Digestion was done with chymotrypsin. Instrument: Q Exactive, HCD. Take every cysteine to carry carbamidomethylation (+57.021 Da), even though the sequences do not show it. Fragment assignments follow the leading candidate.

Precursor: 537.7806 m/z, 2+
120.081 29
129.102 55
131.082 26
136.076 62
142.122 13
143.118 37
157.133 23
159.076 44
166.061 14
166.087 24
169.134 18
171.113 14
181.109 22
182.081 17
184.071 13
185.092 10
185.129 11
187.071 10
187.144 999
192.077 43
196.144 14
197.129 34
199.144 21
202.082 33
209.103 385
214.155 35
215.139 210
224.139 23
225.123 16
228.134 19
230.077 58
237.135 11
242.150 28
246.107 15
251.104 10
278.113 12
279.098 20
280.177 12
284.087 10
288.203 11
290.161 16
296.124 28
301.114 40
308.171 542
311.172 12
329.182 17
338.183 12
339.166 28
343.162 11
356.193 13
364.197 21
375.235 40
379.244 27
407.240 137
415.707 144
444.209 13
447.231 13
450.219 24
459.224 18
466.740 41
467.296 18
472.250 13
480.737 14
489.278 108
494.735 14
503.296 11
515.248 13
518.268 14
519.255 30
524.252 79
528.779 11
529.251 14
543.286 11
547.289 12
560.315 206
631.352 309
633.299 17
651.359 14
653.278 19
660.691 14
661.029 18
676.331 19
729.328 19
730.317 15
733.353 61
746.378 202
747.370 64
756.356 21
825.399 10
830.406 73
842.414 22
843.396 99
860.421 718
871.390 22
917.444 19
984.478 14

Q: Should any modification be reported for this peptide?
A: Negative.

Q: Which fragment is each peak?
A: 187.14 = a_2; 860.42 = y_8; 631.35 = y_6; 215.14 = b_2; 560.32 = y_5; 746.38 = y_7; 489.28 = y_4; 843.40 = y_8-NH3; 230.08 = int(ND); 159.08 = int(DA-CO); 375.24 = y_3; 301.11 = int(NDA); 197.13 = b_2-H2O; 202.08 = int(NS); 842.41 = y_8-H2O; 228.13 = int(LN); 329.18 = b_3; 472.25 = y_4-NH3; 184.07 = int(NS-H2O); 515.25 = b_5; 444.21 = b_4; 311.17 = b_3-H2O; 528.78 = precursor-H2O^2; 343.16 = int(LND); 543.29 = y_5-NH3; 288.20 = y_2; 187.07 = int(DA)

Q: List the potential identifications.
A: {"TLNDAANSRL": "very strong, 99%"}

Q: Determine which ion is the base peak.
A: It is a_2 at m/z 187.144: the first 2 residues (TL), charge 1+, minus CO.